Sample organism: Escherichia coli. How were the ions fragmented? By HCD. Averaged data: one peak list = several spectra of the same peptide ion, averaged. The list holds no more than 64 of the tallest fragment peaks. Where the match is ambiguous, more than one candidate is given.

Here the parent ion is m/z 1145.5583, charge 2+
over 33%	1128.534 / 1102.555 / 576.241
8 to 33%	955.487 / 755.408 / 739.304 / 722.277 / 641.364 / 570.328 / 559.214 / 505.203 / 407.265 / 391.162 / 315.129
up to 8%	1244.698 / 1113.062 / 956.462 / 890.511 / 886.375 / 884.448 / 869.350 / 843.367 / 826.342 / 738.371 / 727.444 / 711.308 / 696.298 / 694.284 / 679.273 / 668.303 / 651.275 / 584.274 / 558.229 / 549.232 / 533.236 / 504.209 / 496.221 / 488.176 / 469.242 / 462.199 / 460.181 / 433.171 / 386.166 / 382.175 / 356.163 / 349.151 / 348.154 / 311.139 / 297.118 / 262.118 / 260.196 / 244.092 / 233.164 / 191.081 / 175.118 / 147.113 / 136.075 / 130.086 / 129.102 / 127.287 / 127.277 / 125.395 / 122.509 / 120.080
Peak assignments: 175.12 y1 +R, 727.44 y6, 890.51 y7 +Y, 1244.70 y10 +PEK, 356.16 b3 +E(pyro)ML, 469.24 b4 +L, 584.27 b5 +D, 886.38 b15-17^2, 136.08 immonium Y
Plausible peptides:
* E(pyro)MLLDAM(ox)EN(deam)PEKYPQLTIR	probable, 90%
Mods: cyclisation to pyroglutamate on E1, oxidation on M7 and deamidation on N9
Chemical formula: C100H160N24O33S2
Protein match: Formate acetyltransferase 1 (pflB, P09373)
Location: 714-732
Organism: Escherichia coli